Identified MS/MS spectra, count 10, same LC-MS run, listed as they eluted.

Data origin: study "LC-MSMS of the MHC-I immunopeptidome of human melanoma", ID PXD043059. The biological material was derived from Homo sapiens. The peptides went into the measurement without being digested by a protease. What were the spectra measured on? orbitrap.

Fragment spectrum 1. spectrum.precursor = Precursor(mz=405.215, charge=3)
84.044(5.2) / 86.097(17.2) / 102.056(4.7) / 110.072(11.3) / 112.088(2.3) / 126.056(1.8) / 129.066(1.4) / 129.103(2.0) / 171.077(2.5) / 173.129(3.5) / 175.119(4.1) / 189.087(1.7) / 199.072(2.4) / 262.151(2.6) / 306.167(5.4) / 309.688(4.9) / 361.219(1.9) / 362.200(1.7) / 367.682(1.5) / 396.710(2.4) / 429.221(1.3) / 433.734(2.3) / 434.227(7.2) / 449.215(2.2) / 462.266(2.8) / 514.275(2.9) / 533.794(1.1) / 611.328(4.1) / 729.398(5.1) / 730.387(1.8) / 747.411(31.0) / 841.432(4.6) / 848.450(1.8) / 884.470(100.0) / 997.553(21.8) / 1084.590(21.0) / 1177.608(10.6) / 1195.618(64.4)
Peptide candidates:
* ESIHERTVSR (99%)
PTMs: none
Calculated monoisotopic mass: 1212.6211 Da
Share of listed intensity explained: 70%
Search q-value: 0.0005
Measured neutral mass: 1212.623 Da
Labelled peaks: imm E-H2O = 84.04, imm L/I = 86.10, a1 = 102.06, imm H = 110.07, imm R-NH3 = 112.09, y1 = 175.12, a2 = 189.09, b2-H2O = 199.07, y2 = 262.15, y5^2 = 309.69, y3 = 361.22, y9^3 = 362.20, b6-H2O^2 = 367.68, y7-H2O^2 = 433.73, y7-NH3^2 = 434.23, b4-H2O = 449.22, y4 = 462.27, y9-H2O^2 = 533.79, y6-H2O = 729.40, y6-NH3 = 730.39, y6 = 747.41, y7 = 884.47, y8 = 997.55, y9 = 1084.59

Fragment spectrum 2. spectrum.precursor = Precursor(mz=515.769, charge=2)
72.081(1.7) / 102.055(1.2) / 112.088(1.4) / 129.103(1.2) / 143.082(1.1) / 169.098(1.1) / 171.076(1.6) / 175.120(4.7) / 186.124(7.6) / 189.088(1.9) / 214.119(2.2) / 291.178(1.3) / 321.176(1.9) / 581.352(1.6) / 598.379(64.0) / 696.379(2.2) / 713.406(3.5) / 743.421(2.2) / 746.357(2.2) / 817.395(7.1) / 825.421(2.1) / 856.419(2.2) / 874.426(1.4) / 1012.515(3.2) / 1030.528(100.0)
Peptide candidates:
* STEDGPIRR (99%)
PTMs: none
Calculated monoisotopic mass: 1029.5203 Da
Share of listed intensity explained: 85%
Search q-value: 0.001
Measured neutral mass: 1029.523 Da
Labelled peaks: imm E = 102.06, imm R-NH3 = 112.09, b2-H2O = 171.08, y1 = 175.12, b2 = 189.09, y5-NH3^2 = 291.18, y5-NH3 = 581.35, y5 = 598.38, y6-NH3 = 696.38, y6 = 713.41, y7-NH3 = 825.42, b8 = 856.42, precursor = 1030.53

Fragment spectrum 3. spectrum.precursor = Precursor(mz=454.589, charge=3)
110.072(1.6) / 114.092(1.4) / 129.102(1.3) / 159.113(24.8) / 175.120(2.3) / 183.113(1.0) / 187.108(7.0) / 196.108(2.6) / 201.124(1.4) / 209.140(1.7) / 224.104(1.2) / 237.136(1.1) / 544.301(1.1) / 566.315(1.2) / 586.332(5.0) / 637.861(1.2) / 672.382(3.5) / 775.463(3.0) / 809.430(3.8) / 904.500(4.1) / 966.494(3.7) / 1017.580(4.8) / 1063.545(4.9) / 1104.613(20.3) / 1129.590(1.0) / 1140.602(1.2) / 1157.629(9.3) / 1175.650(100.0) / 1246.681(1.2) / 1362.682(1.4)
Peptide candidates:
* SVASIETKSRQR (99%)
PTMs: none
Calculated monoisotopic mass: 1360.7423 Da
Share of listed intensity explained: 83%
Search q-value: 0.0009
Measured neutral mass: 1360.745 Da
Labelled peaks: a2 = 159.11, y1 = 175.12, int. SI-H2O = 183.11, b2 = 187.11, int. SI = 201.12, y9-NH3^2 = 544.30, y11^2 = 637.86, y6 = 775.46, y7 = 904.50, y8 = 1017.58, y9 = 1104.61, y10-H2O = 1157.63, y10 = 1175.65

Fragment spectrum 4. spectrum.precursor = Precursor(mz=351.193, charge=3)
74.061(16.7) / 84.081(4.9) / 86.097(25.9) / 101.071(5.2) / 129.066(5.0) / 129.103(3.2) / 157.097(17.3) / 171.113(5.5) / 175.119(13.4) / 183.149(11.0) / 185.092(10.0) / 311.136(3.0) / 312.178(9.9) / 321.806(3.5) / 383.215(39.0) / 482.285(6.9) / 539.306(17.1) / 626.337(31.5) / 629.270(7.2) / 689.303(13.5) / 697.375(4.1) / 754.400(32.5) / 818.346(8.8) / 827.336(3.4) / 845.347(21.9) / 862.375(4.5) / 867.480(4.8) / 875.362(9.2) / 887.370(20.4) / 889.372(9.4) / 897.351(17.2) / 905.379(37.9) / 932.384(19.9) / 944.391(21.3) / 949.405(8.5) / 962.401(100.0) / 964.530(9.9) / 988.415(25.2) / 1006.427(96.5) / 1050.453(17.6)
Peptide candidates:
* SPIGASGVAHR (99%)
PTMs: none
Calculated monoisotopic mass: 1050.5570 Da
Share of listed intensity explained: 31%
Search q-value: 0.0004
Measured neutral mass: 1050.557 Da
Labelled peaks: imm L/I = 86.10, a2 = 157.10, y1 = 175.12, b2 = 185.09, y2 = 312.18, y3 = 383.22, y4 = 482.29, y5 = 539.31, y6 = 626.34, y7 = 697.38, y8 = 754.40, y9 = 867.48, y10 = 964.53

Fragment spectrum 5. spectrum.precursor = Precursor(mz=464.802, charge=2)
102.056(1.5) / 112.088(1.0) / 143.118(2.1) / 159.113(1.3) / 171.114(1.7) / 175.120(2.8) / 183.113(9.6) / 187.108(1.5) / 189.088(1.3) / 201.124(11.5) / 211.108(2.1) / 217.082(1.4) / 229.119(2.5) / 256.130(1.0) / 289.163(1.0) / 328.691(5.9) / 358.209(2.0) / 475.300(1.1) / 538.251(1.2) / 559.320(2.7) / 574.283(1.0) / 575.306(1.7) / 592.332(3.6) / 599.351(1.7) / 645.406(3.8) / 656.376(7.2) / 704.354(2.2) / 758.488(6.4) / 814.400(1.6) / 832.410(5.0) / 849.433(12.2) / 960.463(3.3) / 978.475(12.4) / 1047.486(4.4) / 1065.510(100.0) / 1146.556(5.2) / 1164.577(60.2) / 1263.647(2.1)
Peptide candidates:
* AVIGIATKR (90%)
PTMs: none
Calculated monoisotopic mass: 927.5866 Da
Share of listed intensity explained: 7%
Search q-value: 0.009
Measured neutral mass: 927.589 Da
Labelled peaks: imm R-NH3 = 112.09, a2 = 143.12, b2 = 171.11, y1 = 175.12, y4 = 475.30, y6 = 645.41, y7 = 758.49
Another precursor seems to contribute: EVVSEQEFRNR (3+), giving b2 = 229.12, y2 = 289.16, y4 = 592.33, y6 = 849.43, y7 = 978.48, y8 = 1065.51, y9 = 1164.58, y10 = 1263.65

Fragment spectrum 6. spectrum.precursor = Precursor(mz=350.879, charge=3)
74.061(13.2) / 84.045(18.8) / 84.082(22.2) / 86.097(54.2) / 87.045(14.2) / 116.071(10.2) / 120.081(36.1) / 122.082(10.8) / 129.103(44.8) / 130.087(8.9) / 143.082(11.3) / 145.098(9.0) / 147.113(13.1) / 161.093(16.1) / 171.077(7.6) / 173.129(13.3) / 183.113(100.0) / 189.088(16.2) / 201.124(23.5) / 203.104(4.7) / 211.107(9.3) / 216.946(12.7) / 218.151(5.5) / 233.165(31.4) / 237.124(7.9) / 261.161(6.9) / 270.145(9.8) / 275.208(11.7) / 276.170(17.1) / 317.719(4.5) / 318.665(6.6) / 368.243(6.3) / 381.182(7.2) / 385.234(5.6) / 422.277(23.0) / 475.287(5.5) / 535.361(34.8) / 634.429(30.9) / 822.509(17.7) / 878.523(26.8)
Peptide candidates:
* EVSTVIFKK (99%)
PTMs: none
Calculated monoisotopic mass: 1049.6121 Da
Share of listed intensity explained: 51%
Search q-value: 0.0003
Measured neutral mass: 1049.615 Da
Labelled peaks: y1^2 = 74.06, imm E-H2O = 84.05, imm K-NH3 = 84.08, imm L/I = 86.10, imm F = 120.08, y1-H2O = 129.10, y1-NH3 = 130.09, y1 = 147.11, a2 = 201.12, b2-H2O = 211.11, y2 = 275.21, y5^2 = 317.72, y6^2 = 368.24, y3 = 422.28, y4 = 535.36, y5 = 634.43, y7 = 822.51

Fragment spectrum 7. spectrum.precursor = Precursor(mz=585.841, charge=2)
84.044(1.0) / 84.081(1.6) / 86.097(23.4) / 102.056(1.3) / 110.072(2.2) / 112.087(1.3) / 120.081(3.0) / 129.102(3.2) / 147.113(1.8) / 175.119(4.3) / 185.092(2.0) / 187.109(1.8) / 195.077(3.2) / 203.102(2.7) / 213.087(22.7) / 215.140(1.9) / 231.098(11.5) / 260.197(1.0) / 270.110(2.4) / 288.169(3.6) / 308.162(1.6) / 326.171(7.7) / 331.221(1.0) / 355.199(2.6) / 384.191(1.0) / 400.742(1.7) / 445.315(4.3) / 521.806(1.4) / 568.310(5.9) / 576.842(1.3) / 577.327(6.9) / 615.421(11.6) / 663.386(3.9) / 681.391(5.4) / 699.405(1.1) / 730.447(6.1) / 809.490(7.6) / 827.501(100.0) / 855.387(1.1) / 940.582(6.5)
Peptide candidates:
* ETIPDGIGKLK (99%)
PTMs: none
Calculated monoisotopic mass: 1169.6656 Da
Share of listed intensity explained: 85%
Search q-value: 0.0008
Measured neutral mass: 1169.667 Da
Labelled peaks: imm E-H2O = 84.04, imm K-NH3 = 84.08, imm L/I = 86.10, a1 = 102.06, y1-H2O = 129.10, y1 = 147.11, a2 = 203.10, b2-H2O = 213.09, int. TI = 215.14, b2 = 231.10, y2 = 260.20, int. PDG = 270.11, b3-H2O = 326.17, y4 = 445.32, int. PDGIGK = 568.31, precursor-H2O^2 = 576.84, precursor-NH3^2 = 577.33, y6 = 615.42, y7 = 730.45, y8-H2O = 809.49, y8 = 827.50, y9 = 940.58

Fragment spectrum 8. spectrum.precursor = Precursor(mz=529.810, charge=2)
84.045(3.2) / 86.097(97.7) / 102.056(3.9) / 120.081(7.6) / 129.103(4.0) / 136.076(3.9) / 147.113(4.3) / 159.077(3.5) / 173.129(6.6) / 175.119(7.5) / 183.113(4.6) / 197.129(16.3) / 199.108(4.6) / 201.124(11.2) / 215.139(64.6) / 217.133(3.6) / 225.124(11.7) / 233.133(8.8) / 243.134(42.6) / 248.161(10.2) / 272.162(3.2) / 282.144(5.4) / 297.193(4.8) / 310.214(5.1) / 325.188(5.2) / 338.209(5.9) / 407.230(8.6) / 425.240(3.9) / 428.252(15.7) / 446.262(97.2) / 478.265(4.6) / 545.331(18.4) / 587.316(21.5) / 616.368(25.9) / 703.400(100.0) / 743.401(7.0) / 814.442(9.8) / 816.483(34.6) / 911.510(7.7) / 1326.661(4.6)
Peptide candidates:
* ELISAVPTTK (99%)
PTMs: none
Calculated monoisotopic mass: 1057.6019 Da
Share of listed intensity explained: 84%
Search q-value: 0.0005
Measured neutral mass: 1057.605 Da
Labelled peaks: imm E-H2O = 84.05, imm L/I = 86.10, a1 = 102.06, y1-H2O = 129.10, y1 = 147.11, int. SA = 159.08, int. IS-CO = 173.13, int. IS-H2O = 183.11, int. VP = 197.13, int. PT = 199.11, int. IS = 201.12, a2 = 215.14, b2-H2O = 225.12, b2 = 243.13, y2 = 248.16, int. ISA = 272.16, b3-H2O = 338.21, b4-H2O = 425.24, y4-H2O = 428.25, y4 = 446.26, y5 = 545.33, y6 = 616.37, y7 = 703.40, y8 = 816.48

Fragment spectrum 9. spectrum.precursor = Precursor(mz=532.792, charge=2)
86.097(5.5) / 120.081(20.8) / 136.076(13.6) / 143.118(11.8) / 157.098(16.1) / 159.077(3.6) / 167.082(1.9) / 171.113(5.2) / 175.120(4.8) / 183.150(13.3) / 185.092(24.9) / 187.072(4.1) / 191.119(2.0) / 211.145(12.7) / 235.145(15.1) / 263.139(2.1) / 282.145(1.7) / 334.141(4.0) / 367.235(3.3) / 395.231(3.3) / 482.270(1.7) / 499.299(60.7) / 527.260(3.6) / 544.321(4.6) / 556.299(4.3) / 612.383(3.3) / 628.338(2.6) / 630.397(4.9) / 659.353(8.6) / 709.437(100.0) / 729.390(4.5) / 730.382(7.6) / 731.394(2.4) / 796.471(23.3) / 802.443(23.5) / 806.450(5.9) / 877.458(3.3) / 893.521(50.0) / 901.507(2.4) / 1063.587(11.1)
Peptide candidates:
* YVGDLQTLR (98%)
PTMs: none
Calculated monoisotopic mass: 1063.5662 Da
Share of listed intensity explained: 27%
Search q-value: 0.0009
Measured neutral mass: 1063.569 Da
Labelled peaks: imm L/I = 86.10, imm Y = 136.08, y1 = 175.12, a2 = 235.15, b2 = 263.14, y4-H2O = 499.30, y5-H2O = 612.38, y5 = 630.40, y7 = 802.44, y8 = 901.51

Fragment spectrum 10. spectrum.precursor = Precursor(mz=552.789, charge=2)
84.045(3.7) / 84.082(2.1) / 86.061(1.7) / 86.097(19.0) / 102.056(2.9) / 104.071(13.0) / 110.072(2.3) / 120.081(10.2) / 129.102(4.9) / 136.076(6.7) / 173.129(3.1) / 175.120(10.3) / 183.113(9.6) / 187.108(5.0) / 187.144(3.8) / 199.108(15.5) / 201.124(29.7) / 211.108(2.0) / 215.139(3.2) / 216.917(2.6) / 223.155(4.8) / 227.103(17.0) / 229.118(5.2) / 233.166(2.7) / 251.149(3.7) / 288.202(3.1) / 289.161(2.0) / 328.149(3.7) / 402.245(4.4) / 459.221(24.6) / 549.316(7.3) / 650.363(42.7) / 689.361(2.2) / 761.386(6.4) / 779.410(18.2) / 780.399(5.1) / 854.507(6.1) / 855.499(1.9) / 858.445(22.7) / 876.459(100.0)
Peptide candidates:
* EVPETFLNR (99%)
PTMs: none
Calculated monoisotopic mass: 1103.5611 Da
Share of listed intensity explained: 74%
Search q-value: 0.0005
Measured neutral mass: 1103.563 Da
Labelled peaks: imm E-H2O = 84.05, imm L/I = 86.10, a1 = 102.06, imm F = 120.08, y1 = 175.12, int. PE-CO = 199.11, a2 = 201.12, b2-H2O = 211.11, int. PE = 227.10, b2 = 229.12, y2 = 289.16, int. PET = 328.15, y3 = 402.25, y4 = 549.32, y5 = 650.36, y6-H2O = 761.39, y6 = 779.41, y7-H2O = 858.45, y7 = 876.46